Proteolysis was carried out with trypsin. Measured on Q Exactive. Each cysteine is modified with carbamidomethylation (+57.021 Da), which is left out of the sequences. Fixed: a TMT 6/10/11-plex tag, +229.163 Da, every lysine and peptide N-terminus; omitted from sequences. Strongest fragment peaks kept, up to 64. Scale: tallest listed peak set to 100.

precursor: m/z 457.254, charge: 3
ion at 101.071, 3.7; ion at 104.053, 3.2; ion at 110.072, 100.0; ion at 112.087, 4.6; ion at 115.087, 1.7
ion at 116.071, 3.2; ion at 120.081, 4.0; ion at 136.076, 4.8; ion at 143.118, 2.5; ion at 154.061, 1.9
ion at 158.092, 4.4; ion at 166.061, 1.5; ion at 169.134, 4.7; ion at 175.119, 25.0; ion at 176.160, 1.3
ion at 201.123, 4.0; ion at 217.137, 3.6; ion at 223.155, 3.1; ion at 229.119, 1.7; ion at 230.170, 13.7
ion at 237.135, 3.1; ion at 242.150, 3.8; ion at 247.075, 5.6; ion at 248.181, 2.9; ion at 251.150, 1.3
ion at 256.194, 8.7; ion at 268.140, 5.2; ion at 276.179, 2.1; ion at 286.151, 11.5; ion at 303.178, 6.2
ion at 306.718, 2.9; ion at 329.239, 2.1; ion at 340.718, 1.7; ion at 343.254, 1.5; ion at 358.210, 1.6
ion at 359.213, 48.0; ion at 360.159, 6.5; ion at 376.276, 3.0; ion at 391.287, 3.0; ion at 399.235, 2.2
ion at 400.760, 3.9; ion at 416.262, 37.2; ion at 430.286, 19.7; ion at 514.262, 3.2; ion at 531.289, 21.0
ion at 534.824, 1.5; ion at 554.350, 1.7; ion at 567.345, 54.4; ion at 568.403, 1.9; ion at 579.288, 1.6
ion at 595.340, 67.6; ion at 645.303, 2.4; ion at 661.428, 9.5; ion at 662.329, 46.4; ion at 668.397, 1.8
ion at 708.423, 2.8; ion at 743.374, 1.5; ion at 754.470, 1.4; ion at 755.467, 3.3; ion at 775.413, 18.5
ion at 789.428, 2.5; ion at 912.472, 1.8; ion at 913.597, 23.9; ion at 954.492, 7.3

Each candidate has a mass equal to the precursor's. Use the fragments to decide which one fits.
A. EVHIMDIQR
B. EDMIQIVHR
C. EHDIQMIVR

EVHIMDIQR, candidate A.

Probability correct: 0.99
Fragment ions:
ion	m/z
imm. Q	101.071
imm. M	104.053
imm. H	110.072
imm. R-NH3	112.087
y1-NH3	158.092
y1	175.119
DI-CO internal	201.123
HI-CO internal	223.155
DI internal	229.119
tag ion	230.170
VH internal	237.135
IQ internal	242.150
MD internal	247.075
HI internal	251.150
y2-NH3	286.151
y2	303.178
b1	359.213
IMD internal	360.159
y3-NH3	399.235
y3	416.262
a2	430.286
y4-NH3	514.262
y4	531.289
a3	567.345
b3	595.340
y5-NH3	645.303
y5	662.329
b4	708.423
y6	775.413
y7	912.472
b6	954.492